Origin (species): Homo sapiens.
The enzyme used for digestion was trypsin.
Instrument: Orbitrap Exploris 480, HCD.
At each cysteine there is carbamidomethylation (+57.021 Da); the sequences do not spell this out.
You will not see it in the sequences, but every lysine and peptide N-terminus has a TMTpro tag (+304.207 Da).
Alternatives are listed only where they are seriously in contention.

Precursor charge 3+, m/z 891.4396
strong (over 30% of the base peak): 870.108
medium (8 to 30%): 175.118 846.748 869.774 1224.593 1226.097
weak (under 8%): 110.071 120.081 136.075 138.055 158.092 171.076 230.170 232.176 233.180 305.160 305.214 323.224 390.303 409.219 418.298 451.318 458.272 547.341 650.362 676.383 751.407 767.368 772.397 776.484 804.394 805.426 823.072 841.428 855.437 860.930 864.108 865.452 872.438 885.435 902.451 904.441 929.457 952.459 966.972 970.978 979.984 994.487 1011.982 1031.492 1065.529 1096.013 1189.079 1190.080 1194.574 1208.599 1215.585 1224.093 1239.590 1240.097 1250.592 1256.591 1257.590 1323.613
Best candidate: LQ[Deamidated]EEM[Oxidation]LQREEAENTLQSFR - 0.99
Mods: deamidation on Q2 and oxidation on M5 | Theoretical neutral mass: 2671.3084 Da | Error: -4.3 ppm | Share of listed intensity explained: 48% | Source protein: Vimentin (VIM, P08670) | Protein positions: 189-207
Peak assignments: imm F 120.081 | y1-NH3 158.092 | y1 175.118 | y2-NH3 305.160 | intact tag 305.214 | a1 390.303 | y3 409.219 | b1 418.298 | b2 547.341 | y5 650.362 | b3 676.383 | y6 751.407 | b10++ 804.394 | b4 805.426 | y14++ 860.930 | y7 865.452 | prec-CH4SO+++ 870.108 | prec-H2O+++ 885.435 | b12++ 904.441 | b5 952.459 | y8 994.487 | b14++ 1011.982 | y10 1194.574 | y11 1323.613